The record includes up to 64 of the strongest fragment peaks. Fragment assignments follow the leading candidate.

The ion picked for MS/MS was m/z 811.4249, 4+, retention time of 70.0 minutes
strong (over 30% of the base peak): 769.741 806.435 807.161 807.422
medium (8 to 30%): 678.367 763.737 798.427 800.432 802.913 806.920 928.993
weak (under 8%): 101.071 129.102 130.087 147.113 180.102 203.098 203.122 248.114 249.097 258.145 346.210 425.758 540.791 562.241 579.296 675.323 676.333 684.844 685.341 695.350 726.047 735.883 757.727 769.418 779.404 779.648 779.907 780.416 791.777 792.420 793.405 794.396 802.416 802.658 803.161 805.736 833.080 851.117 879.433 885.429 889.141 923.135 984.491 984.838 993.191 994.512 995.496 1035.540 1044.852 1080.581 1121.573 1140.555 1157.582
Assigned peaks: [(147.113, "y1 +K"), (346.210, "y3 +AQ"), (780.416, "y14^2"), (928.993, "y17^2 +PSI"), (851.117, "y24^3"), (993.191, "y28^3"), (685.341, "b19^3"), (129.102, "y1-H2O"), (130.087, "y1-NH3"), (258.145, "y2-NH3"), (248.114, "b2-H2O"), (249.097, "b2-NH3"), (562.241, "b5-NH3"), (675.323, "b6-NH3"), (1157.582, "b11-NH3"), (579.296, "b11-NH3^2"), (684.844, "b13-H2O^2"), (101.071, "a1"), (806.920, "precursor-H2O^4"), (807.161, "precursor-NH3^4")]
Assignment: QHGQQLPRASAPDPSIPWSRSTDGTILAQK
Confidence: tentative, 60%
Measured neutral mass: 3241.670 Da

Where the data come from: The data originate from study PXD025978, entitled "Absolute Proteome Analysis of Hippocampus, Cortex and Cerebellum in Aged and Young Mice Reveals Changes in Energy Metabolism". The sample comes from Mus musculus. Recorded for this sample: strain: C57BL/10J; extract: SDS lysate, MED FASP LysC and trypsin digest. Digested with trypsin. Instrument: Q Exactive HF, HCD.